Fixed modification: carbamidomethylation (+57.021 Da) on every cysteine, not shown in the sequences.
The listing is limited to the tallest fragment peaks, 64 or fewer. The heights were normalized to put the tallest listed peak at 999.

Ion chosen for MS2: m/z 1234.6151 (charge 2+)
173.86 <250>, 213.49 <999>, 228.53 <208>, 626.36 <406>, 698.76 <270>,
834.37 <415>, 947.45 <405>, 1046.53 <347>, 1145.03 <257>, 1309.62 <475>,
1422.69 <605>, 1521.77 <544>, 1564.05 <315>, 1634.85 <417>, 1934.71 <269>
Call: SEFYK(ac)HIVLSGGSTMYPGLPSR, probability 0.60
Annotation:
173.86 <250> "unassigned", 213.49 <999> "unassigned", 228.53 <208> "unassigned", 626.36 <406> "y6", 698.76 <270> "unassigned",
834.37 <415> "b6", 947.45 <405> "b7", 1046.53 <347> "b8", 1145.03 <257> "unassigned", 1309.62 <475> "y13",
1422.69 <605> "y14", 1521.77 <544> "y15", 1564.05 <315> "unassigned", 1634.85 <417> "y16", 1934.71 <269> "unassigned"

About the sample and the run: The material is from Homo sapiens. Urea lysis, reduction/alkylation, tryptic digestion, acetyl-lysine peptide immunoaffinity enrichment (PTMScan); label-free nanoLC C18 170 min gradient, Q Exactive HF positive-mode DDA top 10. Sample details: strain: SGBS; material: differentiating adipocytes (cells); treatment: adipogenic differentiation; extract: acetyl-lysine immunoaffinity enriched peptides. The sample was digested using trypsin. The mass spectrometer was Q Exactive HF.